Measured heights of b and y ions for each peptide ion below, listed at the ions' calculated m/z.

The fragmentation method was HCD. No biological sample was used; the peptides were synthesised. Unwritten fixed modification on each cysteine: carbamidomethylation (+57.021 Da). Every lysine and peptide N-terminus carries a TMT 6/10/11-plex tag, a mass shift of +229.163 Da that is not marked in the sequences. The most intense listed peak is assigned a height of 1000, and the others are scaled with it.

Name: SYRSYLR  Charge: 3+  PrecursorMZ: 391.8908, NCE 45
- (175.1190 : 1000) (y1)
- (317.2022 : 620) (b1)
- (538.2984 : 360) (y4)
- (318.6870 : 320) (b3^2)
- (288.2030 : 290) (y2)
- (480.2656 : 180) (b2)
- (451.2664 : 170) (y3)
- (347.7034 : 30) (y5^2)
- (429.2350 : 30) (y6^2)
- (636.3667 : 20) (b3)

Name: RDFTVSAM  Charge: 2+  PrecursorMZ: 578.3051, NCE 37
- (468.2610 : 1000) (b6^2)
- (150.0583 : 780) (y1)
- (935.5148 : 510) (b6)
- (749.4144 : 340) (b4)
- (221.0954 : 330) (y2)
- (503.7796 : 330) (b7^2)
- (375.2108 : 310) (b4^2)
- (424.7450 : 310) (b5^2)
- (848.4828 : 230) (b5)
- (501.2982 : 170) (b2)
- (1006.5519 : 90) (b7)
- (386.2713 : 70) (b1)
- (308.1275 : 50) (y3)
- (648.3667 : 50) (b3)

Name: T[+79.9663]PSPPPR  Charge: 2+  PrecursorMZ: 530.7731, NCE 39
- (650.3621 : 1000) (y6)
- (466.2773 : 960) (y4)
- (411.1842 : 480) (b1)
- (175.1190 : 270) (y1)
- (553.3093 : 190) (y5)
- (369.2245 : 90) (y3)
- (272.1717 : 70) (y2)
- (595.2690 : 60) (b3)
- (233.6423 : 20) (y4^2)

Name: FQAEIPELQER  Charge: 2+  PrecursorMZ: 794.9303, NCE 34
- (705.3769 : 1000) (b4)
- (818.4610 : 833) (b5)
- (175.1190 : 667) (y1)
- (377.2386 : 667) (b1)
- (771.3995 : 556) (y6)
- (505.2972 : 500) (b2)
- (545.3042 : 500) (y4)
- (884.4836 : 278) (y7)
- (576.3343 : 222) (b3)
- (1044.5563 : 222) (b7)
- (1084.5634 : 222) (y9)
- (1212.6219 : 167) (y10)
- (1013.5262 : 111) (y8)
- (304.1616 : 56) (y2)
- (432.2201 : 56) (y3)
- (1157.6404 : 56) (b8)

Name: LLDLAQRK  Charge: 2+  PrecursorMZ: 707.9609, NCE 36
- (571.3653 : 1000) (b3)
- (422.7820 : 940) (y5^2)
- (844.5566 : 880) (y5)
- (343.2543 : 560) (b1)
- (376.2757 : 560) (y1)
- (1072.6676 : 420) (y7)
- (959.5836 : 250) (y6)
- (456.3383 : 220) (b2)
- (1039.6461 : 190) (b7)
- (684.4493 : 180) (b4)
- (731.4725 : 140) (y4)
- (755.4865 : 140) (b5)
- (883.5450 : 110) (b6)
- (520.3267 : 100) (b7^2)
- (480.2954 : 70) (y6^2)
- (532.3768 : 60) (y2)
- (660.4354 : 60) (y3)
- (536.8375 : 40) (y7^2)
- (366.2399 : 20) (y4^2)

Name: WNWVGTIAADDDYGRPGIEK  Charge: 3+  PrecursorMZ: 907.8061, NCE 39
- (574.8349 : 1000) (y8^2)
- (772.4766 : 770) (y5)
- (530.2924 : 470) (b2)
- (376.2757 : 450) (y1)
- (632.3484 : 450) (y9^2)
- (716.3718 : 450) (b3)
- (416.2495 : 370) (b1)
- (689.8618 : 340) (y10^2)
- (815.4402 : 320) (b4)
- (953.9890 : 270) (y16^2)
- (973.5093 : 220) (b6)
- (1003.5233 : 210) (y17^2)
- (1148.6625 : 200) (y8)
- (505.3183 : 170) (y2)
- (872.4617 : 130) (b5)
- (675.4238 : 110) (y4)
- (386.7419 : 100) (y5^2)
- (1153.5844 : 90) (y19^2)
- (874.9545 : 80) (y14^2)
- (975.4708 : 80) (b15^2)
- (818.4124 : 70) (y13^2)
- (493.3032 : 60) (y7^2)
- (1086.5934 : 60) (b7)
- (1263.6895 : 60) (y9)
- (1573.7484 : 60) (b12)
- (1635.8176 : 60) (y13)
- (747.3753 : 50) (y11^2)
- (1096.5629 : 50) (y18^2)
- (1157.6305 : 50) (b8)
- (1458.7214 : 50) (b11)
- (1564.7805 : 50) (y12)

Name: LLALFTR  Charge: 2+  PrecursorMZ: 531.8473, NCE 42
- (175.1190 : 1000) (y1)
- (527.3754 : 900) (b3)
- (640.4595 : 560) (b4)
- (343.2543 : 550) (b1)
- (456.3383 : 400) (b2)
- (720.4403 : 210) (y6)
- (607.3562 : 130) (y5)
- (276.1666 : 120) (y2)
- (787.5280 : 120) (b5)
- (423.2350 : 70) (y3)
- (536.3191 : 70) (y4)

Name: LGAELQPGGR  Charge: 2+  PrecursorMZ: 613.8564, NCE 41
- (600.3555 : 1000) (b4)
- (386.2146 : 480) (y4)
- (884.4584 : 320) (y9)
- (713.4395 : 310) (b5)
- (627.3573 : 290) (y6)
- (175.1190 : 280) (y1)
- (471.3128 : 270) (b3)
- (841.4981 : 210) (b6)
- (343.2543 : 200) (b1)
- (400.2757 : 170) (b2)
- (514.2732 : 70) (y5)
- (756.3999 : 60) (y7)
- (827.4370 : 50) (y8)
- (232.1404 : 40) (y2)
- (289.1619 : 20) (y3)
- (995.5723 : 10) (b8)

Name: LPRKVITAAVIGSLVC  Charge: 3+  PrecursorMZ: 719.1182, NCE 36
- (754.5081 : 1000) (b10^2)
- (883.0768 : 810) (b13^2)
- (179.0485 : 800) (y1)
- (704.9739 : 710) (b9^2)
- (839.5609 : 610) (b12^2)
- (811.0501 : 380) (b11^2)
- (278.1169 : 330) (y2)
- (669.4553 : 130) (b8^2)
- (939.6189 : 110) (b14^2)
- (343.2543 : 40) (b1)
- (989.1531 : 40) (b15^2)
- (391.2010 : 20) (y3)

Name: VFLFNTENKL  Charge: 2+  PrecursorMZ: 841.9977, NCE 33
- (329.2386 : 1000) (b1)
- (476.3070 : 600) (b2)
- (589.3911 : 600) (b3)
- (1354.7568 : 600) (y9)
- (603.4027 : 400) (y3)
- (776.4504 : 400) (b9^2)
- (947.5359 : 400) (y6)
- (1094.6044 : 400) (y7)
- (736.4595 : 200) (b4)
- (1207.6884 : 200) (y8)

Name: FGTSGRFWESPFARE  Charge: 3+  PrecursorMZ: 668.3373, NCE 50
- (706.3519 : 1000) (y6)
- (434.2601 : 920) (b2)
- (377.2386 : 840) (b1)
- (679.3613 : 760) (b5)
- (535.3077 : 667) (b3)
- (619.3198 : 653) (y5)
- (649.3300 : 600) (b9^2)
- (622.3398 : 493) (b4)
- (418.2348 : 400) (b6^2)
- (375.1987 : 373) (y3)
- (304.1616 : 333) (y2)
- (835.3945 : 333) (y7)
- (584.8087 : 320) (b8^2)
- (148.0604 : 293) (y1)
- (522.2671 : 293) (y4)
- (692.8460 : 240) (b10^2)
- (1021.4738 : 240) (y8)
- (491.7690 : 147) (b7^2)